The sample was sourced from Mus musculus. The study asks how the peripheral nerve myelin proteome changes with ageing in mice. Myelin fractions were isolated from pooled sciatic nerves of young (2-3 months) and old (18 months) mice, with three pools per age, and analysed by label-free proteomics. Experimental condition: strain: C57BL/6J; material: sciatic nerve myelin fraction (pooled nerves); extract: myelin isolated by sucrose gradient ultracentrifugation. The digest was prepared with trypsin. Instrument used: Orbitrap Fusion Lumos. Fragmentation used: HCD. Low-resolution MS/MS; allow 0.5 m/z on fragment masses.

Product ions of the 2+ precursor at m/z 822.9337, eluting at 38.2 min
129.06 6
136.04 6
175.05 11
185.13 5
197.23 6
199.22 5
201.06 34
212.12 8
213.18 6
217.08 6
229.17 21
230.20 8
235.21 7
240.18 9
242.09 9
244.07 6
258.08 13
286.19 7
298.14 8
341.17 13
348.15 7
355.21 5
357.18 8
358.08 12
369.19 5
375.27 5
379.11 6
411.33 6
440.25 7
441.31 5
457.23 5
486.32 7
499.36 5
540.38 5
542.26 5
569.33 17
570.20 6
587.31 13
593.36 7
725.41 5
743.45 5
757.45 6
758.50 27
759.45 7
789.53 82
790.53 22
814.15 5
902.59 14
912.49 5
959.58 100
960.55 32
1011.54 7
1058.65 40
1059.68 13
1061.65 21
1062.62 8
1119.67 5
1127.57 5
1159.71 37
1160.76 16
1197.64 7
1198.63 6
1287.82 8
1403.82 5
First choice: DIEQTVGLPVTLTCR
How sure: 99%
Mods: none | Formula: C70H121N19O24S | Calculated monoisotopic mass: 1643.8553 Da | Error: -1.5 ppm | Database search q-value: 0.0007 | Protein: Titin (Ttn, A2ASS6) | Protein positions: 7071-7085 | Taxon: Mus musculus | Measured neutral mass: 1643.853 Da | Residues the ladder does not order: D1-I2, P9-V10, T11-L12, T13-C14
Identified fragments: y1 175.05, a2 201.06, b2-NH3 212.12, b2 229.17, b3-NH3 341.17, b3 358.08, y3 379.11, b4 486.32, b5-H2O 569.33, b5 587.31, y5 593.36, b7-H2O 725.41, b7 743.45, y7 789.53, y7 isotope 790.53, precursor-H2O++ 814.15, y8 902.59, y9 959.58, y9 isotope 960.55, y10 1058.65, y10 isotope 1059.68, y11 1159.71, y11 isotope 1160.76, y12 1287.82